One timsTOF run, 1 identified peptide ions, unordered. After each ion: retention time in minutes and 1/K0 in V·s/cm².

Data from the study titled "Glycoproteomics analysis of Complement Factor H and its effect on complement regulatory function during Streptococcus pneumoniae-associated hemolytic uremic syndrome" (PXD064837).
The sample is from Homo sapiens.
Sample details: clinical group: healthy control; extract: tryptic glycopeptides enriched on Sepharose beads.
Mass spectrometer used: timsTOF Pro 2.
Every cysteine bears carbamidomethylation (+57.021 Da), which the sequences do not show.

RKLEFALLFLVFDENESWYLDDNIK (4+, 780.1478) RT 24.0 min; 1/K0 = 0.915